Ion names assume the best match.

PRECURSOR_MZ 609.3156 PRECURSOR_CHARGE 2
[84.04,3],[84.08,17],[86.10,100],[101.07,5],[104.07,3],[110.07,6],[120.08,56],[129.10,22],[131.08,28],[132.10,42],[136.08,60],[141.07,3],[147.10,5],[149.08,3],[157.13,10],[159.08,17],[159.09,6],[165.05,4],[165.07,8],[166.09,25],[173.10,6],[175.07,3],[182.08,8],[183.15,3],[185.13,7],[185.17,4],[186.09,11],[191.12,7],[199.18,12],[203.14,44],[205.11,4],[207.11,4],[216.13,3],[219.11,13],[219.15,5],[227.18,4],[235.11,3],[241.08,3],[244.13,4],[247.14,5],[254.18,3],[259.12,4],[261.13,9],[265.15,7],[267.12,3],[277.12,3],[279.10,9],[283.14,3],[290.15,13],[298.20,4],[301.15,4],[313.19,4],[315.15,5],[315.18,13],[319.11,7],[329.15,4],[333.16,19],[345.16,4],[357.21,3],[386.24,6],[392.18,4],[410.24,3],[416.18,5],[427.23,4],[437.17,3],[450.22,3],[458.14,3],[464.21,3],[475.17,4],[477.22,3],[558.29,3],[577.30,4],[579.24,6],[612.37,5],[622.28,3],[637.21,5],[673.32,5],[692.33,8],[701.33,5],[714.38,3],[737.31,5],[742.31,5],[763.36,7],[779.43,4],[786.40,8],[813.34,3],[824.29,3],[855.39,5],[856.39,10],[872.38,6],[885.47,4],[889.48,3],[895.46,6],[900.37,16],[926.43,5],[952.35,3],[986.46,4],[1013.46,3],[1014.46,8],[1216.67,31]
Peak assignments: 166.09: y1, 329.15: y2, 558.29: y4, 673.32: y5, 786.40: y6, 885.47: y7, 186.09: b2, 333.16: b3, 889.48: b8, 315.15: b3-H2O, 357.21: int. LDK, 84.08: immonium K-NH3, 86.10: immonium L/I, 120.08: immonium F, 136.08: immonium Y
Peptide: NAFVLDKTYF, 99%
Modified residues: none | Monoisotopic mass: 1216.6128 Da | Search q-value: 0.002 | Protein: Periodic tryptophan protein 2 homolog (PWP2, Q15269) | Protein positions: 132-141 | Organism: Homo sapiens | Neutral mass: 1216.617 Da
Likely also present: SAYDGKDYIAL, charge 2, m/z 608.30; its peaks: 132.10: y1, 159.08: b2, 203.14: y2, 437.17: b4, 622.28: b6, 737.31: b7, 779.43: y7, 900.37: b8, 1013.46: b9

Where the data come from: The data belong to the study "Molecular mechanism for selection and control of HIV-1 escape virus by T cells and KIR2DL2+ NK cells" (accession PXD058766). Species listed for the study: Homo sapiens and Human immunodeficiency virus 1. Conditions of this sample: strain: CD4.221-C*12:02; material: B lymphoblastoid cells; treatment: HIV-1 NL4-3 PolV472A infection; genotype: virus Pol V472A mutant; time: 3 days post infection; extract: HLA class I peptides (W6/32 immunoprecipitation); fraction: even fraction pool. Digestion protocol: none (no protease). Run on Q Exactive HF.